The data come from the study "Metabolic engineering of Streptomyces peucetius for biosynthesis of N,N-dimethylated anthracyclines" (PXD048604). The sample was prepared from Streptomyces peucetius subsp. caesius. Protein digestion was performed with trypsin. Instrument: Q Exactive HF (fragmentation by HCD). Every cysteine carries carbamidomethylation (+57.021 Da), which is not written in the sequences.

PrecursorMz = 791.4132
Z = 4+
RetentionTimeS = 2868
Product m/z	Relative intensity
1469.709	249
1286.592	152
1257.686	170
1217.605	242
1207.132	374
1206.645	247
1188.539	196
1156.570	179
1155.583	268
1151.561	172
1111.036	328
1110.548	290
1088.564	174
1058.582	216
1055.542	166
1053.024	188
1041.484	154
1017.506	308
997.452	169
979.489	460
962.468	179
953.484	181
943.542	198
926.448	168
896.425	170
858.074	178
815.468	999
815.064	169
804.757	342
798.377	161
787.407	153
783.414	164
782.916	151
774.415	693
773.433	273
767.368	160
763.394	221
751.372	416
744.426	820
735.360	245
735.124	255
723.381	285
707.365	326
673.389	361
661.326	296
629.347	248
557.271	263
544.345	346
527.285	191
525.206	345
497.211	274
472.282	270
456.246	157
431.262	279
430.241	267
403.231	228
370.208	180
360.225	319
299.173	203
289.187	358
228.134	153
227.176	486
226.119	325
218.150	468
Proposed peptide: ILSDANHPLVQRVDTMDGAADKAAELAAAAK
Reliability: strong, 90%
Other possibilities: none in contention
Modifications: none | Monoisotopic mass: 3161.6139 Da | Explained intensity: 47% | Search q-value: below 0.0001 | From protein: Succinate--CoA ligase [ADP-forming] subunit beta (sucC, A0ABY6IA98) | Protein positions: 363-393 | Taxon: Streptomyces peucetius | Order not shown by the fragments: S3-H7, P8-D17, G18-A19, A30-K31
Ions assigned: y2 +AK 218.150, y3 +A 289.187, y4 +A 360.225, y5 +A 431.262, y6 +L 544.345, y7 +E 673.389, y8 +A 744.426, y9 +A 815.468, y10^2+ +K 472.282, y11 +D 1058.582, y14 +GAA 1257.686, y14^2+ 629.347, y24^2+ 1206.645, y24^3+ 804.757, y29^3+ 979.489, b2 +IL 227.176, b7 751.372, b17^2+ 953.484, b19^2+ +GA 1017.506, b20^2+ +A 1053.024, b21^2+ +D 1110.548, a7 723.381, internal-VQ 228.134